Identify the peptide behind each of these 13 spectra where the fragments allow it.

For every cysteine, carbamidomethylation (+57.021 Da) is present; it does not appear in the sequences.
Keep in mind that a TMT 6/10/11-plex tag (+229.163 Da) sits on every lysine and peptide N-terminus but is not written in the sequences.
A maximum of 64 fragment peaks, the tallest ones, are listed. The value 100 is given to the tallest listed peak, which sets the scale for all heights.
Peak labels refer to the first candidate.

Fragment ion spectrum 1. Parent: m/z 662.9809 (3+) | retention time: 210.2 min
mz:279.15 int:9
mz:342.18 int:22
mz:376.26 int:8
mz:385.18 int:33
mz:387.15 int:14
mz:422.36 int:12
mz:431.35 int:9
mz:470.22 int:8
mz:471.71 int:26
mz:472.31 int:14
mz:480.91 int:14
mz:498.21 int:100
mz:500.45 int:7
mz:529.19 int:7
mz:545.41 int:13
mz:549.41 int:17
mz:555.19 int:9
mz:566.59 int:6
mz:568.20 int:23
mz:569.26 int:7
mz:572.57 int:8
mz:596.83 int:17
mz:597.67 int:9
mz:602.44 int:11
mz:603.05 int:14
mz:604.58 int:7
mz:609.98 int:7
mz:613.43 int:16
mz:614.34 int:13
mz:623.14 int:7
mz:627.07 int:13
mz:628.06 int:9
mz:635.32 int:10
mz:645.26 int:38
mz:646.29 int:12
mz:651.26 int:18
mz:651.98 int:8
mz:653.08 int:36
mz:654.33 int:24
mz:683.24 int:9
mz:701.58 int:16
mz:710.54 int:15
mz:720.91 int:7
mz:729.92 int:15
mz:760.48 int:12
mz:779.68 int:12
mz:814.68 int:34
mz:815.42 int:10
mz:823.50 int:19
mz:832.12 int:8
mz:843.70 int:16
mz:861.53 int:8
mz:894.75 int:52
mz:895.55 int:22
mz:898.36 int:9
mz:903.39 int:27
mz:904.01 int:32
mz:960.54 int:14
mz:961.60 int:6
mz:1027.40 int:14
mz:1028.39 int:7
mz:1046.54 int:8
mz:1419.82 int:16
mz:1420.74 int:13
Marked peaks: 342.18 y(2) +CY, 568.20 y(4) +PE, 683.24 y(5) +D, 898.36 y(7) +NT, 1027.40 y(8) +E, 500.45 b(3) +GNV, 613.43 b(4) +L, 760.48 b(5) +F, 861.53 b(6) +T, 960.54 b(7) +V, 480.91 b(7)++, 545.41 b(8)++ +E, 602.44 b(9)++ +N, 653.08 b(10)++ +T, 1419.82 b(11) +D, 710.54 b(11)++, 823.50 b(13)++ +PE, 903.39 b(14)++ +C, 701.58 b(11)-H2O++, 814.68 b(13)-H2O++, 894.75 b(14)-H2O++, 472.31 a(3), 569.26 y(4) isotope, 961.60 b(7) isotope, 1028.39 y(8) isotope, 1420.74 b(11) isotope
Peptide call: GNVLFTVENTDPECY (highly likely)
Modifications: only the fixed ones
Molecular formula: C84[13C]4H132N19[15N]O30S
Theoretical neutral mass: 1985.9243 Da
Error: -1.7 ppm
Matched intensity: 42%
Bond coverage: 11 of 14
Neutral mass: 1985.921 Da

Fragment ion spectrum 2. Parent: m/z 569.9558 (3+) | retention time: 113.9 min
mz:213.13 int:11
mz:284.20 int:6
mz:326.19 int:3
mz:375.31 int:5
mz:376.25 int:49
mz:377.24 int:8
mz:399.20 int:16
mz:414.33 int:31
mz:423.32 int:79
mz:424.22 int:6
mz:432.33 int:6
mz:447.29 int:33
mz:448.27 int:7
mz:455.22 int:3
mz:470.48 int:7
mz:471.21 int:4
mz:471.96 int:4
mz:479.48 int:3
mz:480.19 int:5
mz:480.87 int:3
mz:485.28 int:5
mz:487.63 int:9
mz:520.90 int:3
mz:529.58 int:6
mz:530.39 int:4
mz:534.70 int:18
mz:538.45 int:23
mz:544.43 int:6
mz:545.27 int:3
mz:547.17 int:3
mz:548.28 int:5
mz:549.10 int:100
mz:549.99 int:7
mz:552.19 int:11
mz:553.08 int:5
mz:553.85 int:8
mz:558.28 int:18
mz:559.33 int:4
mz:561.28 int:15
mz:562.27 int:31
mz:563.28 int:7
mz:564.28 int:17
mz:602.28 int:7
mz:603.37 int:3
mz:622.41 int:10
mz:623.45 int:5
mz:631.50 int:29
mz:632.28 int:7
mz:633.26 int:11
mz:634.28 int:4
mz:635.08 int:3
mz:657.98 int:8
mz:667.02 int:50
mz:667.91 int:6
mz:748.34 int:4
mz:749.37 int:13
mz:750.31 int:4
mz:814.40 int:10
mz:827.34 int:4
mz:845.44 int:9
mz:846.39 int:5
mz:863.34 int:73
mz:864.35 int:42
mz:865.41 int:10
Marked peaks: 376.25 y(1) +K, 447.29 y(2) +A, 562.27 y(3) +D, 633.26 y(4) +A, 748.34 y(5) +D, 845.44 y(6) +P, 423.32 y(6)++, 480.19 y(7)++ +N, 553.85 y(8)++ +F, 602.28 b(4), 749.37 b(5) +F, 863.34 b(6) +N, 432.33 b(6)++, 538.45 b(8)++ +PD, 631.50 b(10)++ +AD, 667.02 b(11)++ +A, 414.33 y(6)-H2O++, 622.41 b(10)-H2O++, 657.98 b(11)-H2O++, 564.28 precursor-H2O+++, 377.24 y(1) isotope, 448.27 y(2) isotope, 563.28 y(3) isotope, 603.37 b(4) isotope, 634.28 y(4) isotope, 750.31 b(5) isotope, 864.35 b(6) isotope
Peptide call: AAN(deam)DFNPDADAK (highly likely)
Modifications: deamidation on N3
Molecular formula: C68[13C]8H116N16[15N]2O26
Theoretical neutral mass: 1706.8517 Da
Error: -3.6 ppm
Matched intensity: 62%
Bond coverage: 8 of 11
Neutral mass: 1706.846 Da

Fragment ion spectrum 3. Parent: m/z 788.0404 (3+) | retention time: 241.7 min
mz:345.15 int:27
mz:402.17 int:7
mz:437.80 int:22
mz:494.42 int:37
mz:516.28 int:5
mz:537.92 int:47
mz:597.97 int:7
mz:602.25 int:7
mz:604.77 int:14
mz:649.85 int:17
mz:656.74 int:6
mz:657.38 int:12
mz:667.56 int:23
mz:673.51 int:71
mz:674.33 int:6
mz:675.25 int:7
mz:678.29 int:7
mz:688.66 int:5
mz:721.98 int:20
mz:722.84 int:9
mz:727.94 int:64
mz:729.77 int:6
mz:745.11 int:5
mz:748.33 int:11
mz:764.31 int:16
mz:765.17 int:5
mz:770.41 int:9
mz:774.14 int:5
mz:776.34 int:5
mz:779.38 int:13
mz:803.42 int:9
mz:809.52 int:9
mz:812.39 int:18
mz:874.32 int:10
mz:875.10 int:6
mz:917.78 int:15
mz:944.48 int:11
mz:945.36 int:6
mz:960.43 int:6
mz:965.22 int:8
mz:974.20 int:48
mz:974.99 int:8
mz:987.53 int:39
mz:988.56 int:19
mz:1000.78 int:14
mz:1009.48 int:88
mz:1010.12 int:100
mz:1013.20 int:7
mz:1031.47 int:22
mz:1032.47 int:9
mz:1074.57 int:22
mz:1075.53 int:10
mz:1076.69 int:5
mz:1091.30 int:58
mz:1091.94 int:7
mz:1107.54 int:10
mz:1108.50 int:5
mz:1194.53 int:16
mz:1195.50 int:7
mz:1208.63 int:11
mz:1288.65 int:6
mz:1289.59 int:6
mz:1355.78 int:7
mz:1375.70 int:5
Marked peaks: 345.15 y(2) +YY, 1288.65 y(11), 1375.70 y(12) +S, 675.25 b(4), 803.42 b(5) +Q, 874.32 b(6) +A, 437.80 b(6)++, 987.53 b(7) +L, 494.42 b(7)++, 1074.57 b(8) +S, 537.92 b(8)++, 774.14 b(12)++, 809.52 b(13)++ +A, 917.78 b(15)++ +TD, 974.20 b(16)++ +L, 1009.48 b(17)++ +A, 1091.30 b(18)++ +Y, 657.38 b(4)-H2O, 965.22 b(16)-H2O++, 1000.78 b(17)-H2O++, 988.56 b(7) isotope, 1075.53 b(8) isotope, 1289.59 y(11) isotope
Peptide call: ENMAQALSPDM(ox)LATDLAYY (highly likely)
Modifications: oxidation on M11
Molecular formula: C100[13C]4H161N22[15N]O35S2
Theoretical neutral mass: 2361.1071 Da
Error: -3.3 ppm
Matched intensity: 47%
Bond coverage: 11 of 18
Neutral mass: 2361.099 Da

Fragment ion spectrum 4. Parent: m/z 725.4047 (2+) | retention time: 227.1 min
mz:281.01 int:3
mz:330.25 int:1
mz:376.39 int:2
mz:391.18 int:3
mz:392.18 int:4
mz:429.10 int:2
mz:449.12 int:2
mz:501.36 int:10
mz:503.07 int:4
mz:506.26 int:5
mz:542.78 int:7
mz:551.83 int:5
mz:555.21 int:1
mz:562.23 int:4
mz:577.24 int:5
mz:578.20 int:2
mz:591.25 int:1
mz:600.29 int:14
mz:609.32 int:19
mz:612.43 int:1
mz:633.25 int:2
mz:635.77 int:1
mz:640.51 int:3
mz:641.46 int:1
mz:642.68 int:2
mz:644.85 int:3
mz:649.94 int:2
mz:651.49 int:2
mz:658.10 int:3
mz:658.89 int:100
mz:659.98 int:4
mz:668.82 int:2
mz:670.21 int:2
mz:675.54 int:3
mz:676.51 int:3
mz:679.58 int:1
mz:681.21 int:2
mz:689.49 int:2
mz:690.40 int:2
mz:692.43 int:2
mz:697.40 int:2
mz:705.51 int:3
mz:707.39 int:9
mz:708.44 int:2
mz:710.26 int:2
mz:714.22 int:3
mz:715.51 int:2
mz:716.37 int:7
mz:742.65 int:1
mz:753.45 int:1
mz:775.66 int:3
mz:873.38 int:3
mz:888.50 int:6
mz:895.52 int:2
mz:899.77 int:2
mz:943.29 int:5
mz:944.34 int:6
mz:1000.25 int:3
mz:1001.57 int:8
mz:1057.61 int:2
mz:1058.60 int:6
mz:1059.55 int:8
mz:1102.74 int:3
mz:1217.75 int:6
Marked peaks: 449.12 y(4), 562.23 y(5) +L, 873.38 y(8) +PTI, 506.26 b(2) +YI, 577.24 b(3) +A, 888.50 b(6) +PTI, 1001.57 b(7) +L, 1102.74 b(8) +T, 1217.75 b(9) +D, 716.37 precursor-H2O++, 578.20 b(3) isotope
Peptide call: YIAPTILTDVD (highly likely)
Modifications: only the fixed ones
Molecular formula: C64[13C]4H109N12[15N]O21
Theoretical neutral mass: 1448.7966 Da
Error: -1.2 ppm
Matched intensity: 16%
Bond coverage: 6 of 10
Neutral mass: 1448.795 Da

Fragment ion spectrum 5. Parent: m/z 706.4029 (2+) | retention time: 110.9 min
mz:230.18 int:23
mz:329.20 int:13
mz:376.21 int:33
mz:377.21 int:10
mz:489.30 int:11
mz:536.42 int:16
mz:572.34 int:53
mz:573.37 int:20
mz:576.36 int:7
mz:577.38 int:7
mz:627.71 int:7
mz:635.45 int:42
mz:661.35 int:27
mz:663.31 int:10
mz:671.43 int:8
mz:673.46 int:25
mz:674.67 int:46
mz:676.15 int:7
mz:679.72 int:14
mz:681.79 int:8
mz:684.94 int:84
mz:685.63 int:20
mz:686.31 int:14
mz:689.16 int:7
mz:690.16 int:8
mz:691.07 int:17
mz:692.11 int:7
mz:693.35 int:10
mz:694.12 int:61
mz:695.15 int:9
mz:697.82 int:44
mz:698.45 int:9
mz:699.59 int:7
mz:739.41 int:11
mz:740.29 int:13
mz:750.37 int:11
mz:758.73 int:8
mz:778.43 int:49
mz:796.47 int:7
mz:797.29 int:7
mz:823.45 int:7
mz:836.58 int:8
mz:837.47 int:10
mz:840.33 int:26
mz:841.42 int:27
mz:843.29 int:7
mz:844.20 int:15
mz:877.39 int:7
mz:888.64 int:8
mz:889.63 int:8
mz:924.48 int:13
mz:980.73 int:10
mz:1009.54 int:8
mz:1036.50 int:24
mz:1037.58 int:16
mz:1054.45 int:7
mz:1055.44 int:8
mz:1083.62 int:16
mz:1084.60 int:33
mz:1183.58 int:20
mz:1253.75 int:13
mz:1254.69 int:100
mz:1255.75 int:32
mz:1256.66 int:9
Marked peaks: 376.21 y(1) +K, 572.34 y(3) +PV, 673.46 y(4) +T, 836.58 y(5) +Y, 1083.62 y(7) +CS, 329.20 b(1) +V, 489.30 b(2) +C, 576.36 b(3) +S, 739.41 b(4) +Y, 840.33 b(5) +T, 1036.50 b(7) +PV, 697.82 precursor-H2O++, 377.21 y(1) isotope, 573.37 y(3) isotope, 1037.58 b(7) isotope
Peptide call: VCSYTPVK (almost certain)
Modifications: only the fixed ones
Molecular formula: C58[13C]8H108N12[15N]2O17S
Theoretical neutral mass: 1410.7947 Da
Error: -2.4 ppm
Matched intensity: 26%
Bond coverage: 6 of 7
Neutral mass: 1410.791 Da

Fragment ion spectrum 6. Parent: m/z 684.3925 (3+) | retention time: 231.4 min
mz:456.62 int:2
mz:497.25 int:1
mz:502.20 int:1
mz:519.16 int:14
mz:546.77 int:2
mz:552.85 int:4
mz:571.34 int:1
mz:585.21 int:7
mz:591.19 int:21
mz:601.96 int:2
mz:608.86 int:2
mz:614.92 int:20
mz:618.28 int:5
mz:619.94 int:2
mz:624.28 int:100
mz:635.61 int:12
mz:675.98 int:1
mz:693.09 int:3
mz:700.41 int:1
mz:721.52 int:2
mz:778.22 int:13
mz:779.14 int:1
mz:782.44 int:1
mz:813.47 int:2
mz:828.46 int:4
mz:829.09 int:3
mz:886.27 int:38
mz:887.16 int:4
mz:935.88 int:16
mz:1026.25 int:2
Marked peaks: 813.47 b(5), 635.61 b(7)++ +VK, 693.09 b(8)++ +D, 778.22 b(10)++ +GL, 828.46 b(11)++ +T, 886.27 b(12)++ +D, 935.88 b(13)++ +V
Peptide call: LEDLIVKDGLTDVY (almost certain)
Modifications: only the fixed ones
Molecular formula: C88[13C]8H157N17[15N]2O29
Theoretical neutral mass: 2050.1604 Da
Error: -2.3 ppm
Matched intensity: 30%
Bond coverage: 7 of 13
Neutral mass: 2050.156 Da

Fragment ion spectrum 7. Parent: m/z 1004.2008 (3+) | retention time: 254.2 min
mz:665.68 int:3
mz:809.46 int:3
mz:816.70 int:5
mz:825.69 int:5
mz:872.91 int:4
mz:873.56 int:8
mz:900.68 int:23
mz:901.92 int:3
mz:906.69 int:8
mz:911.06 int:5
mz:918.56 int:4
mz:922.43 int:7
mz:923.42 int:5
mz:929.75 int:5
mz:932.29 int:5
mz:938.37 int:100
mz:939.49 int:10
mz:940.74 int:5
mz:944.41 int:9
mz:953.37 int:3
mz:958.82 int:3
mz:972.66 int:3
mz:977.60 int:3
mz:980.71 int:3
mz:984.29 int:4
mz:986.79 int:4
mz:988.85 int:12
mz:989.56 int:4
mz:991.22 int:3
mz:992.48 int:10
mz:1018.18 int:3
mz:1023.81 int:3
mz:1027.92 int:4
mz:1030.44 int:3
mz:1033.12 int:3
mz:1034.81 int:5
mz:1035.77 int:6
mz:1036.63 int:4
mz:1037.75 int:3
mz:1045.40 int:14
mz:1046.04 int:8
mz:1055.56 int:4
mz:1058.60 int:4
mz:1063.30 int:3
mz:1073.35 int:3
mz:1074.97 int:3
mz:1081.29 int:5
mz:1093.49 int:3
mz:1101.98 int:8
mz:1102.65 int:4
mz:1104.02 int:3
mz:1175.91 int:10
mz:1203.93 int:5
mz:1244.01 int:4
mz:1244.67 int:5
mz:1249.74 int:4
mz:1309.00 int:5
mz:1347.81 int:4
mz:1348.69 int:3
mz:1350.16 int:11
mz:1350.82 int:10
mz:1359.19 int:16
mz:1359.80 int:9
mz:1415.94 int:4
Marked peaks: 809.46 y(6), 922.43 y(7) +L, 989.56 y(18)++, 918.56 b(6), 1347.81 b(10), 988.85 b(17)++, 1045.40 b(18)++ +I, 1359.19 b(23)++, 900.68 b(6)-H2O, 1350.16 b(23)-H2O++ or b(23)-NH3++, 923.42 y(7) isotope, 1348.69 b(10) isotope
Peptide call: ELLFSVDNSISQSIGGVILFHETLY (highly likely)
Modifications: only the fixed ones
Molecular formula: C136[13C]4H217N30[15N]O42
Theoretical neutral mass: 3009.5902 Da
Error: -3.2 ppm
Matched intensity: 23%
Bond coverage: 7 of 24
Neutral mass: 3009.581 Da

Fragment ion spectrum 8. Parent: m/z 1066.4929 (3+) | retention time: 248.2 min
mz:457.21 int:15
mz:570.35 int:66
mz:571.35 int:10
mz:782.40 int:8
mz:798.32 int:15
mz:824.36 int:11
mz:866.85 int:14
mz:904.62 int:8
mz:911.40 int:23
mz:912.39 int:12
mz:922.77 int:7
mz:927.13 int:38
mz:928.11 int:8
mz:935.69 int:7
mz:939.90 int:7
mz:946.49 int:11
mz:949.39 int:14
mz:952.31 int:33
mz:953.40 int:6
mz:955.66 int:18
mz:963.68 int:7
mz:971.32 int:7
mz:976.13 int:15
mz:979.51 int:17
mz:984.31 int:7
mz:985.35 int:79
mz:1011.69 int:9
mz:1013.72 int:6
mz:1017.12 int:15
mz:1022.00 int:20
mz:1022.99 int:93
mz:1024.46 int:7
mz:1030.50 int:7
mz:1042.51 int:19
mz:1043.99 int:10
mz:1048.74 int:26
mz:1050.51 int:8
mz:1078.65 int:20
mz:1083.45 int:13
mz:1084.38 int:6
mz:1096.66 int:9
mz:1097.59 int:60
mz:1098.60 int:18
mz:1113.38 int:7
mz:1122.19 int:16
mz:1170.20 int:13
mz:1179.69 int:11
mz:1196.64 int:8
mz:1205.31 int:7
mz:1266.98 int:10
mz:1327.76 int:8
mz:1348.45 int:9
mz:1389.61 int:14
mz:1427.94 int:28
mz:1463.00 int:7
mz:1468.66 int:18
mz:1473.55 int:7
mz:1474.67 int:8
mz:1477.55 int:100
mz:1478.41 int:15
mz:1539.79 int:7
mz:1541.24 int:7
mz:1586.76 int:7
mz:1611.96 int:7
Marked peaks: 1042.51 y(9), 1327.76 y(12) +GDI, 457.21 b(2) +NI, 570.35 b(3) +L, 782.40 b(5) +PD, 911.40 b(6) +E, 1097.59 b(8) +GE, 1539.79 b(12), 1022.00 b(17)++, 1078.65 b(18)++ +I, 1122.19 b(19)++ +S, 1179.69 b(20)++ +D, 1427.94 b(24)++, 1477.55 b(25)++ +V, 1024.46 y(9)-H2O, 927.13 b(15)-H2O++, 955.66 b(16)-H2O++ or y(8), 571.35 b(3) isotope, 912.39 b(6) isotope, 1098.60 b(8) isotope
Peptide call: NILPDEGEPTDEETTGDISDSM(ox)DFVLL (highly likely)
Modifications: oxidation on M22
Molecular formula: C133[13C]4H214N29[15N]O55S
Theoretical neutral mass: 3196.4696 Da
Error: -4.0 ppm
Matched intensity: 45%
Bond coverage: 13 of 26
Neutral mass: 3196.457 Da

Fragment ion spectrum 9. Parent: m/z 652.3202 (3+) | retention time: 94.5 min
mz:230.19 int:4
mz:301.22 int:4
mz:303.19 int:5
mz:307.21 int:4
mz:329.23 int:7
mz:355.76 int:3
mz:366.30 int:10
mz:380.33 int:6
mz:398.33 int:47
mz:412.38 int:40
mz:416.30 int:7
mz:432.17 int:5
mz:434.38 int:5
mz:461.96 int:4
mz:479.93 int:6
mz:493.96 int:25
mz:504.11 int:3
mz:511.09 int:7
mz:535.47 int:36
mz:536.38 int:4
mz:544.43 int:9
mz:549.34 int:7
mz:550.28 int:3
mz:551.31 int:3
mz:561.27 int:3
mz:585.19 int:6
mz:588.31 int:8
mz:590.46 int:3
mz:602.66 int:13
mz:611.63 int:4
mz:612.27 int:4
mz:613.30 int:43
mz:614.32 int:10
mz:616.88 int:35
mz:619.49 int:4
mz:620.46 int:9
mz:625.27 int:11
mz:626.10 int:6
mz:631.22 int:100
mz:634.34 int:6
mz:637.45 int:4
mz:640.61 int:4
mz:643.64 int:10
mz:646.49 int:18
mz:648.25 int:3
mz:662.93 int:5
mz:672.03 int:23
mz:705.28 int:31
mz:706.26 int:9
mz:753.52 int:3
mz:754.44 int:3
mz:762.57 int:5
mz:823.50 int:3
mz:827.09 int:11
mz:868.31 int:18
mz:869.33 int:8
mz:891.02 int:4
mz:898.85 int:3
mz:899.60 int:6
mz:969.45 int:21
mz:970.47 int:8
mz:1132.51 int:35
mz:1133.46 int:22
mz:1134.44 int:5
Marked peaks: 303.19 y(2) +QR, 432.17 y(3) +E, 561.27 y(4) +E, 648.25 y(5) +S, 705.28 y(6) +G, 868.31 y(7) +Y, 969.45 y(8) +T, 1132.51 y(9) +Y, 672.03 y(11)++ +PI, 329.23 b(1) +V, 613.30 b(3) +M(ox)H, 307.21 b(3)++, 355.76 b(4)++ +P, 823.50 b(5) +I, 412.38 b(5)++, 544.43 b(7)++ +YT, 762.57 b(11)++, 827.09 b(12)++ +E, 891.02 b(13)++ +Q, 631.22 y(5)-NH3, 535.47 b(7)-H2O++, 616.88 b(8)-H2O++, 301.22 a(1), 493.96 b(6)++ or y(12)+++, 646.49 precursor-H2O+++, 614.32 b(3) isotope, 706.26 y(6) isotope, 869.33 y(7) isotope, 970.47 y(8) isotope, 1133.46 y(9) isotope
Peptide call: VM(ox)HPIYTYGSEEQR (almost certain)
Modifications: oxidation on M2
Molecular formula: C83[13C]4H132N21[15N]O27S
Theoretical neutral mass: 1953.9458 Da
Error: -3.6 ppm
Matched intensity: 70%
Bond coverage: 12 of 13
Neutral mass: 1953.939 Da

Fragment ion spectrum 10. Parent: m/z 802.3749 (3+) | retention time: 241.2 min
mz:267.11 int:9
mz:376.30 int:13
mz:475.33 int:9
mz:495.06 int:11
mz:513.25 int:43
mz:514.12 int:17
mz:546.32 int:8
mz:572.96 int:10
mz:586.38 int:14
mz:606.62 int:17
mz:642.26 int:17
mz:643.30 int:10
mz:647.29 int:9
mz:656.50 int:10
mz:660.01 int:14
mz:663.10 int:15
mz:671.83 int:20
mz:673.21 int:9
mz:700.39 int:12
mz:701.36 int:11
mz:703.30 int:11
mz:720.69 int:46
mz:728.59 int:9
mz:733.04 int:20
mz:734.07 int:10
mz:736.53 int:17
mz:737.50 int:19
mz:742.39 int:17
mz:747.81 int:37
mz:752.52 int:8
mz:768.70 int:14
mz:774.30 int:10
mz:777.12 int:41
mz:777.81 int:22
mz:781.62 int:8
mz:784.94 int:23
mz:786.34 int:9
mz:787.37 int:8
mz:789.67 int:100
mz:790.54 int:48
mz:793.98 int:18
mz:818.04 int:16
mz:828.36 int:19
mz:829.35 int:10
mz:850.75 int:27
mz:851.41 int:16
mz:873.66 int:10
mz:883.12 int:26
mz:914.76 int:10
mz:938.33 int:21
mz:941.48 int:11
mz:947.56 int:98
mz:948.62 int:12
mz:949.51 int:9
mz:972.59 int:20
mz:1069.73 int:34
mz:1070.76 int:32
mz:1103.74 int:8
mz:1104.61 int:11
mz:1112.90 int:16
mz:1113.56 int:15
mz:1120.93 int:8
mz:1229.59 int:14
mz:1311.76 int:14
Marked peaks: 513.25 y(4), 642.26 y(5) +E, 828.36 y(7) +GE, 941.48 y(8) +L, 586.38 b(3) +IGW, 673.21 b(4) +S, 786.34 b(5) +L, 733.04 b(11)++, 789.67 b(12)++ +L, 818.04 b(13)++ +G, 1112.90 b(18)++, 660.01 b(10)-H2O++, 1103.74 b(18)-H2O++, 873.66 b(14)-H2O++ or a(6), 514.12 y(4) isotope, 829.35 y(7) isotope
Peptide call: IGWSLDSCSTQLGEEPFSY (highly likely)
Modifications: only the fixed ones
Molecular formula: C104[13C]4H158N23[15N]O36S
Theoretical neutral mass: 2404.1096 Da
Error: -2.8 ppm
Matched intensity: 27%
Bond coverage: 9 of 18
Neutral mass: 2404.103 Da

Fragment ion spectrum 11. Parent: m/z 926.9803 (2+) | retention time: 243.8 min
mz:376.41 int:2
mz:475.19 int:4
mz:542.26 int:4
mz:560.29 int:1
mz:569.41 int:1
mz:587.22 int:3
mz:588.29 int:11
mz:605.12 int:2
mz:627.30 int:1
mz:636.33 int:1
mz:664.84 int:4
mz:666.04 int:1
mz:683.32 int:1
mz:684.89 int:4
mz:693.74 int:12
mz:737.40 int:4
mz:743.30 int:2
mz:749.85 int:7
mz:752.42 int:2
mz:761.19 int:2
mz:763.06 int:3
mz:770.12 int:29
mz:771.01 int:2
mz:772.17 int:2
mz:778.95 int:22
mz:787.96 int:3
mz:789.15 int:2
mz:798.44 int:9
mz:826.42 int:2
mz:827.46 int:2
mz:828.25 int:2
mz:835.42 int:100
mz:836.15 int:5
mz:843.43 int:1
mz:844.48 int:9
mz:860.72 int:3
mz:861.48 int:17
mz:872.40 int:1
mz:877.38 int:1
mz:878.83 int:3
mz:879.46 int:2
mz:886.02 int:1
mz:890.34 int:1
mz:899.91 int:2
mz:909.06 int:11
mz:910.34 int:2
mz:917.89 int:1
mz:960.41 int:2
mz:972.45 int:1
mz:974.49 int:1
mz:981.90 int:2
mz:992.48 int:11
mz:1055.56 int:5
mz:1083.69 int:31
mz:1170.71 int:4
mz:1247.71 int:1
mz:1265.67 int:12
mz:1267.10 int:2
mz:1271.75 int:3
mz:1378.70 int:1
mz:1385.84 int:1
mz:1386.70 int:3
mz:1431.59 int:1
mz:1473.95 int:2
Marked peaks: 770.12 y(7), 1265.67 y(12), 475.19 b(2) +MN, 588.29 b(3) +L, 798.44 b(5) +PL, 1083.69 b(8) +EGV, 1170.71 b(9) +S, 1271.75 b(10) +T, 1386.70 b(11) +D, 752.42 y(7)-H2O, 771.01 y(7) isotope
Peptide call: MNLPLEGVSTDSTLF (almost certain)
Modifications: only the fixed ones
Molecular formula: C79[13C]4H134N17[15N]O27S
Theoretical neutral mass: 1851.9491 Da
Error: -1.7 ppm
Matched intensity: 28%
Bond coverage: 7 of 14
Neutral mass: 1851.946 Da

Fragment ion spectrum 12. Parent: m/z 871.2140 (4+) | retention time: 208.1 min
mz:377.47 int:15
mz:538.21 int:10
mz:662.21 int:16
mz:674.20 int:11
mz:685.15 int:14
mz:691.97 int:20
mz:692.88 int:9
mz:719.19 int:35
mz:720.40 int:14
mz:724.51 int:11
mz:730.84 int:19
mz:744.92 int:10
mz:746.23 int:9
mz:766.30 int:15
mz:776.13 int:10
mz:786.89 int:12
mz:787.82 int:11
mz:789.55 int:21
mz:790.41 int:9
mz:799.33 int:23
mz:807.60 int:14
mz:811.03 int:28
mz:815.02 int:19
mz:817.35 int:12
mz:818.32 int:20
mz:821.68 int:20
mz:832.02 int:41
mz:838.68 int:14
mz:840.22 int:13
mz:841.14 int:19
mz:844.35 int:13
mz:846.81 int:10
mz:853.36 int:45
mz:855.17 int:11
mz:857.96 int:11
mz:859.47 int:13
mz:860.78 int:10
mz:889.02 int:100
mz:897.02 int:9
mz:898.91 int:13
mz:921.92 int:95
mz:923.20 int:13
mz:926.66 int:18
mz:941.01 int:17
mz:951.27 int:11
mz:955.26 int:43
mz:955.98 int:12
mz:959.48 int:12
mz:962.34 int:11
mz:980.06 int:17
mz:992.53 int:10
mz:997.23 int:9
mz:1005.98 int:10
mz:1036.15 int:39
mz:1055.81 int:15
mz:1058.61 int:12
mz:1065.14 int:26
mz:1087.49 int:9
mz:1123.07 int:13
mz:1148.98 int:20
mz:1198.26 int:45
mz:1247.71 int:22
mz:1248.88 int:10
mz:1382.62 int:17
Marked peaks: 662.21 y(6), 719.19 y(7) +G, 818.32 y(8) +V, 1087.49 y(11) +VVA, 853.36 y(18)++, 962.34 b(6), 538.21 b(7)++ +L, 1382.62 b(10) +PPL, 691.97 b(10)++, 889.02 b(14)++
Peptide call: QGLYDRLPPLPVTPGM(ox)EGAGVVVAVGEGVSDR at M+1 (about even); or QGLYDRLPPLPVTP(ox)GMEGAGVVVAVGEGVSDR at M+1 (less likely)
Same sequence; the site is what is uncertain.
Neutral mass: 3480.827 Da (M+1 peak)

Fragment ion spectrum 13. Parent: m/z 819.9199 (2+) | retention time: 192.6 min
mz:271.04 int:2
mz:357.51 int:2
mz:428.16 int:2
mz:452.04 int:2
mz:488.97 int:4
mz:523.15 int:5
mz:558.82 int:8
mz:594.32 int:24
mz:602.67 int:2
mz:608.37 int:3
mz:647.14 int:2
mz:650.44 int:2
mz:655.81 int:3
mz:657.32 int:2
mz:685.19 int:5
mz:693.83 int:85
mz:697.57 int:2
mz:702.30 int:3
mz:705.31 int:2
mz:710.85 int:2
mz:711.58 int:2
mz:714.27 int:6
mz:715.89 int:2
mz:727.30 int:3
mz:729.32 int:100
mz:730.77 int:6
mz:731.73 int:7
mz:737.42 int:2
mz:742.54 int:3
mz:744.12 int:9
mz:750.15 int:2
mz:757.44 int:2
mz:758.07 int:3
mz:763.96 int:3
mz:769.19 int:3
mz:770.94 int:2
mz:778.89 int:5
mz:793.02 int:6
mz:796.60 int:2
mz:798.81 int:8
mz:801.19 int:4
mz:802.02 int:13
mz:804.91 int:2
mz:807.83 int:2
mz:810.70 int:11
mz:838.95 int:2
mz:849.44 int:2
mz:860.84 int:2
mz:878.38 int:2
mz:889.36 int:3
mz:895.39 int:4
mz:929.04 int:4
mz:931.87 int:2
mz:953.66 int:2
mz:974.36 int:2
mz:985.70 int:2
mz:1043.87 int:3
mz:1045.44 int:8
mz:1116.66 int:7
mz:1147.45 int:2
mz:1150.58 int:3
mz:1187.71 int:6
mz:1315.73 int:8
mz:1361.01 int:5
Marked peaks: 452.04 y(4), 523.15 y(5) +A, 594.32 y(6) +A, 895.39 y(9) +TEA, 744.12 b(5), 1045.44 b(8) +TEA, 1116.66 b(9) +A, 1187.71 b(10) +A, 1315.73 b(11) +Q, 878.38 y(9)-NH3, 810.70 precursor-H2O++
Peptide call: ALCGLTEAAAQAAY (highly likely)
Modifications: only the fixed ones
Molecular formula: C68[13C]4H116N17[15N]O23S
Theoretical neutral mass: 1637.8286 Da
Error: -2.0 ppm
Matched intensity: 19%
Bond coverage: 5 of 13
Neutral mass: 1637.825 Da

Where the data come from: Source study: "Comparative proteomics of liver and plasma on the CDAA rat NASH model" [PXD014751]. The sample analysed here came from Rattus norvegicus. Liver homogenised, or plasma depleted of six abundant proteins; SDS denaturation, TCEP/iodoacetamide, acetone precipitation, trypsin/LysC digest, TMT labelling, high-pH reversed-phase fractionation into 8 fractions; nanoLC C18 75 cm, Orbitrap Fusion Lumos SPS-MS3. Conditions of this sample: strain: Han Wistar (RjHan:WI); time: 12 weeks on diet; diet: CDAA and CSAA animals mixed in one TMT plex. Proteolysis was carried out with trypsin. Mass spectrometer Orbitrap Fusion Lumos, fragmentation CID. Expect fragment mass errors of up to 0.5 m/z.